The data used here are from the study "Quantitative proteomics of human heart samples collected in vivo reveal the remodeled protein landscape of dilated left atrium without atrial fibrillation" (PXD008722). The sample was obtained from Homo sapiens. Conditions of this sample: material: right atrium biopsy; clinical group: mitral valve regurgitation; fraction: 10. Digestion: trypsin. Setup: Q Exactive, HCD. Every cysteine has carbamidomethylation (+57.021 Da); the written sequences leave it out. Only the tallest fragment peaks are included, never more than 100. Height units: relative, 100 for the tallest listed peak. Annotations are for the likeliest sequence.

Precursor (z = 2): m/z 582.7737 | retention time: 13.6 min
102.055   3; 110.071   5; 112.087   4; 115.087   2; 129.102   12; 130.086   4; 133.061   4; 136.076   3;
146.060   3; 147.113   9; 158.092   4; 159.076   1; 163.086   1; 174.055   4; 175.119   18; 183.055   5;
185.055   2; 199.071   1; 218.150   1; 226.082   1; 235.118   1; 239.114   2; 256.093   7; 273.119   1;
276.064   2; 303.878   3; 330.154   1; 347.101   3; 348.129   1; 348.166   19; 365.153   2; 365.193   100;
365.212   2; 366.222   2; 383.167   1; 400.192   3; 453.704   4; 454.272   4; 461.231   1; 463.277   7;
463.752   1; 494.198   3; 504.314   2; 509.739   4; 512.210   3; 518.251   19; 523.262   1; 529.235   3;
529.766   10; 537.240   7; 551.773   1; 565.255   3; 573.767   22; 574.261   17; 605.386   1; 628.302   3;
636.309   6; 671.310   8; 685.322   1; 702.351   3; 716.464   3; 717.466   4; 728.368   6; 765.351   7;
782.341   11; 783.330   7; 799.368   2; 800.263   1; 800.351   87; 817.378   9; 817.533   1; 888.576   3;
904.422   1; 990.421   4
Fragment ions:
102.055 → a1
112.087 → immonium R-NH3
158.092 → y1-NH3
175.119 → y1
226.082 → b2-H2O
348.166 → y2-NH3
365.193 → y2
383.167 → b3-NH3
400.192 → b3
461.231 → y7²⁺
509.739 → y8-NH3²⁺
512.210 → b4-NH3
518.251 → y8²⁺
529.235 → b4
537.240 → y4
573.767 → precursor-H2O²⁺
574.261 → precursor-NH3²⁺
628.302 → b5
636.309 → y5
685.322 → b6
765.351 → y6
782.341 → b7-H2O
783.330 → b7-NH3
800.351 → b7
904.422 → y7-NH3
990.421 → b8
Top hit: ENREVGDW(+3.99)R (prob. 0.90)
PTMs: oxidation to kynurenine on W8
Molecular formula: C47H73N17O18
Explained intensity: 69%
Bonds covered: 8 of 8
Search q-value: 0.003
From protein: Troponin I, cardiac muscle (TNNI3, P19429)
Residues: 184-192
Organism: Homo sapiens
Neutral mass: 1163.533 Da